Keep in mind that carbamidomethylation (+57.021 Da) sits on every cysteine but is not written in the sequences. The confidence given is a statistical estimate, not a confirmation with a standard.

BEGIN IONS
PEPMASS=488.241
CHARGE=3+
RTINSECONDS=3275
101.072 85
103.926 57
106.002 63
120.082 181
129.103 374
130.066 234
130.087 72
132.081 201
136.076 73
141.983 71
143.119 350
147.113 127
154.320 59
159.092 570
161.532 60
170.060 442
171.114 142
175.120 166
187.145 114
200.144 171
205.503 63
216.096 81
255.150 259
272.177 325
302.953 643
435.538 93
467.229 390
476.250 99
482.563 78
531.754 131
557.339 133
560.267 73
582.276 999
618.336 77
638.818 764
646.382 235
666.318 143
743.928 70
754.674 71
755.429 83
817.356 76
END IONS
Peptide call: WLTEWRDEATR (confidence 0.99)
Modified residues: none
Calculated monoisotopic mass: 1461.7001 Da
Share of listed intensity explained: 41%
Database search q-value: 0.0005
Protein: Structure-specific endonuclease subunit MUS81 (MUS81, Q96NY9)
Order not fixed by the main ion series: W5-D7, E8-T10
Peaks accounted for:
* 159.092 = imm(W)
* 175.120 = y1
* 272.177 = a2
* 467.229 = y7^2+
* 476.250 = y4
* 482.563 = precursor-NH3^3+
* 531.754 = y8^2+
* 582.276 = y9^2+
* 638.818 = y10^2+

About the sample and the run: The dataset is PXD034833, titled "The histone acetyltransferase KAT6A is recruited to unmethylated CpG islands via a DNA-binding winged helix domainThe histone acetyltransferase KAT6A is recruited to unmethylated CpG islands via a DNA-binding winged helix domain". This sample is of Homo sapiens origin. Recorded for this sample: strain: HEK293; material: cells; extract: FLAG immunoprecipitation. Digestion protease: trypsin. Acquired on Q Exactive HF with HCD.